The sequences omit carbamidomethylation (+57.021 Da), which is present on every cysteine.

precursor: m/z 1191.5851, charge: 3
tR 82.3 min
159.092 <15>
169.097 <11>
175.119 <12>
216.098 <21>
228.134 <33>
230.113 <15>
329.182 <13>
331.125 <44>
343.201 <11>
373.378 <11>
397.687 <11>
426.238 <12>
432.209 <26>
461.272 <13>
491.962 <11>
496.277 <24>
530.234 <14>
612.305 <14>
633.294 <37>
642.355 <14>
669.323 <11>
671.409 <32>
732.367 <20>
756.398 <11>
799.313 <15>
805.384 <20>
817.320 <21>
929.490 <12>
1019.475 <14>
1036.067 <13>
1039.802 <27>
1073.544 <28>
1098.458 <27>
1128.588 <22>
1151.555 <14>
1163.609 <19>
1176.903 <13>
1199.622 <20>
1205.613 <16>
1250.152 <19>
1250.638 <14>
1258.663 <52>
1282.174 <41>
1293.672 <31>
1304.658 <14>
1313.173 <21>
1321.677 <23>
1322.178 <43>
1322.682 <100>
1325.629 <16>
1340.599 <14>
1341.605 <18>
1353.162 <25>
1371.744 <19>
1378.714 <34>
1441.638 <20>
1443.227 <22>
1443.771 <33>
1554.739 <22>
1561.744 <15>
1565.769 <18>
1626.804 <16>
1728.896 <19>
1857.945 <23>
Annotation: nothing assigned
Sequences that fit: unknown
Neutral mass: 3571.733 Da

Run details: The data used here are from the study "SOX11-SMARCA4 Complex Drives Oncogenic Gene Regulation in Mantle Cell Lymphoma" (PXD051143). Sample origin: Homo sapiens. Sample conditions: strain: JVM2; material: nuclear protein extract; genotype: BioID2-SOX11 fusion; treatment: doxycycline 0.1 ug/mL and biotin 50 uM; time: 24 h; extract: streptavidin pull-down of biotinylated proteins. Enzymatic digestion was performed using trypsin. Measured on Orbitrap Fusion Lumos (HCD).